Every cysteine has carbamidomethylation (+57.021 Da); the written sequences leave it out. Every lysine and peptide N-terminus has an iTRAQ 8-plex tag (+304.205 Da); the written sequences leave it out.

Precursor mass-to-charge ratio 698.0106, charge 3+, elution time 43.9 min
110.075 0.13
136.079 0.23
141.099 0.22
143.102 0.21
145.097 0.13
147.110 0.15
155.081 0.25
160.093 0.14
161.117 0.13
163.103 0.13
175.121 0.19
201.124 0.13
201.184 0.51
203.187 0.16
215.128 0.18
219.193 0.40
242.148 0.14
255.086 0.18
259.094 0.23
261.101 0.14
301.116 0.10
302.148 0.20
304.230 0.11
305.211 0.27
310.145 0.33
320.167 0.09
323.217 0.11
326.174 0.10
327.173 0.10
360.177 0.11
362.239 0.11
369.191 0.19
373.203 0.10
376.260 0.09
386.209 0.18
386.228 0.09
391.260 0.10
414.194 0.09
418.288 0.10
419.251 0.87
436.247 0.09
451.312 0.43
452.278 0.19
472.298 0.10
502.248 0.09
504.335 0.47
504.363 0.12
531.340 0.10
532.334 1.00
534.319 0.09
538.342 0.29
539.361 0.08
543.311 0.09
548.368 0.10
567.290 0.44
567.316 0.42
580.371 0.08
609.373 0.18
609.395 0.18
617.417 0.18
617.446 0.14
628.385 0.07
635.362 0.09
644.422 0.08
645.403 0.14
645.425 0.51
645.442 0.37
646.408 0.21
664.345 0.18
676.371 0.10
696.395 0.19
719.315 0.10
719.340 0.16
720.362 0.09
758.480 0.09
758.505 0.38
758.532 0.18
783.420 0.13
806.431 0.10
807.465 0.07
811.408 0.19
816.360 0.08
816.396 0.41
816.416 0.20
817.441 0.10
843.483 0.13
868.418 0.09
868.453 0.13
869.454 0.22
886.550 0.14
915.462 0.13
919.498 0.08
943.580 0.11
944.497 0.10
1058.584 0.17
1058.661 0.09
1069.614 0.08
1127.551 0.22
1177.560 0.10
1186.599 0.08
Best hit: FDPFGPPDVPGFEPNR, fairly high, 90%
Modifications: only the fixed ones; Formula: C91[13C]7H138N23[15N]O27; Monoisotopic mass: 2091.0368 Da; Intensity explained: 15%; Backbone bonds with an ion: 9 of 15; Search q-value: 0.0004; Protein: PI31 proteasome regulator N-terminal domain-containing protein (Ahy_B02g060867, A0A445AJK6); Position in protein: 262-277; Protein's organism: Arachis hypogaea; Residues whose order the peaks leave open: P3-G5, P7-D8, G11-E13, P14-N15
Matched peaks: y1 (175.121), y3 (386.209), y6 (719.340), y6++ (360.177), y7 (816.396), y8 (915.462), y10 (1127.551), b1 (452.278), b2 (567.316), b5 (868.453), b8 (1177.560), y3-NH3 (369.191), cleaved tag (305.211)

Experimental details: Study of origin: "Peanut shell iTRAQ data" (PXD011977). Sampled organism(s): Arachis hypogaea. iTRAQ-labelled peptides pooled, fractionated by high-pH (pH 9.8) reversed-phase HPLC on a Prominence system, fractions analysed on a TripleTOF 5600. The sample: run type: fraction series; material: shell; extract: high-pH reversed-phase peptide fraction; itraq channels: mixed treatment conditions. Enzyme used for proteolysis: trypsin. The spectra were recorded on TripleTOF 5600.